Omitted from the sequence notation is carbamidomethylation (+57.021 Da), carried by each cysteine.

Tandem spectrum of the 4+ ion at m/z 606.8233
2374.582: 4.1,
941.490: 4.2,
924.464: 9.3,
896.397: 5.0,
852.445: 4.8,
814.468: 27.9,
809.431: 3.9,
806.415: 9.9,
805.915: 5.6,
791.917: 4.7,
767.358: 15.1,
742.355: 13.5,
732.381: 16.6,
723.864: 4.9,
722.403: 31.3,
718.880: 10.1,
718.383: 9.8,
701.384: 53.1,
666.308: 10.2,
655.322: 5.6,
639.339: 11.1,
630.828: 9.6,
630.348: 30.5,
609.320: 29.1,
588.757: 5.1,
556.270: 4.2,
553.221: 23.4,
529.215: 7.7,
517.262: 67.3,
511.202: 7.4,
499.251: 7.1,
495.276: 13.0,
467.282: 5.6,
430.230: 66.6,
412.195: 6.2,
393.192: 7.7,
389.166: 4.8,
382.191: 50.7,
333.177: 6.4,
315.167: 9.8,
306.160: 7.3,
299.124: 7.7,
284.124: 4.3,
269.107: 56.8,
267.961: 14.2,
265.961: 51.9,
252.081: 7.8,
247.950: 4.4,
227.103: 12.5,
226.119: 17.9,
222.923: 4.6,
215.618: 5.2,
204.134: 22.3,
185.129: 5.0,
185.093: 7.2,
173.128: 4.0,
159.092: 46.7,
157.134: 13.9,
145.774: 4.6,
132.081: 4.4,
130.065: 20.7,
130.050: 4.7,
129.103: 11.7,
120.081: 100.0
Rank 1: MHLINISDKPQWFLAISPEGK, 99%
Chemical formula: C112H174N28O30S; Theoretical neutral mass: 2423.2671 Da; Error: -1.3 ppm; Explained intensity: 73%; Cleavages seen: 16 of 20; Measured neutral mass: 2423.264 Da; Residues whose order the peaks leave open: M1-H2, K9-Q11, G20-K21
Matched peaks: 120.081 = Imm-F | 517.262 = y5 | 430.230 = y4 | 269.107 = b2 | 701.384 = y7 | 382.191 = b3 | 159.092 = Imm-W | 722.403 = b6 | 630.348 = y6 | 609.320 = b5 | 814.468 = y8 | 204.134 = y2 | 226.119 = int. PQ | 732.381 = b12++ | 157.134 = int. LA-CO | 495.276 = b4 | 227.103 = int. PE | 129.103 = y1-H2O | 639.339 = b11++ | 806.415 = b13++ isotope | 315.167 = y3-H2O | 630.828 = b11-NH3++ | 924.464 = b8 | 185.093 = int. SP | 499.251 = y5-H2O | 333.177 = y3 | 805.915 = b13++ | 467.282 = a4 | 215.618 = y4++ | 185.129 = int. LA | 723.864 = b12-NH3++ | 284.124 = int. PEG | 809.431 = b7

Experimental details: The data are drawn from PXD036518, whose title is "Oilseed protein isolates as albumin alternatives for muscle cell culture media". Experimental condition: organism: Brassica napus; material: rapeseed protein isolate; extract: alkaline extraction, acid precipitation, soluble at pH 7.2, ultrafiltration 3 kDa. The proteins were cleaved with trypsin. MS2 spectra: HCD, acquired on Orbitrap Exploris 480.